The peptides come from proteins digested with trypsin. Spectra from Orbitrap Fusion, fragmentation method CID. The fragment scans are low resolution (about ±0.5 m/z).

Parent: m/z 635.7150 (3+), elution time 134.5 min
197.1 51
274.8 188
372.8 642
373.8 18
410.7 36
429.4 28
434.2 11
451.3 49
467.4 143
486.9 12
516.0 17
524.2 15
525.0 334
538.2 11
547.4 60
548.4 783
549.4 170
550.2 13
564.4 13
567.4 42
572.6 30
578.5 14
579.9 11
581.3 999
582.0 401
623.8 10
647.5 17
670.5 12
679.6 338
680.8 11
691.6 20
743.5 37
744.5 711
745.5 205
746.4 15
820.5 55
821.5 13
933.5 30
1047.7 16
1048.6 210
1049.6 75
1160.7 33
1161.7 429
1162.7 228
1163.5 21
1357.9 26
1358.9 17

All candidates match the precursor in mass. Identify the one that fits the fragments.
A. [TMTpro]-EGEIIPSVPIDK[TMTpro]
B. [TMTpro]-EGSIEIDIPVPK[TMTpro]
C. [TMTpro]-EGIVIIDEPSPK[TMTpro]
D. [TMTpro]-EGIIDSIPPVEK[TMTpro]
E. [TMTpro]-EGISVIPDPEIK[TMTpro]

The peptide is [TMTpro]-EGSIEIDIPVPK[TMTpro] (B). Matched b and y ions by option: 3 for A, 16 for B, 5 for C, 4 for D and 4 for E.

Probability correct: 0.99
Peak labels: 274.8 y2(2+), 372.8 y4(2+), 410.7 b5(2+), 429.4 y5(2+), 451.3 y1, 467.4 b6(2+), 525.0 b7(2+), 548.4 y2, 549.4 y2 isotope, 572.6 b8-H2O(2+), 581.3 b8(2+), 647.5 y3, 679.6 b10(2+), 691.6 b4, 744.5 y4, 745.5 y4 isotope, 820.5 b5, 821.5 b5 isotope, 933.5 b6, 1048.6 b7, 1049.6 b7 isotope, 1161.7 b8, 1162.7 b8 isotope, 1357.9 b10, 1358.9 b10 isotope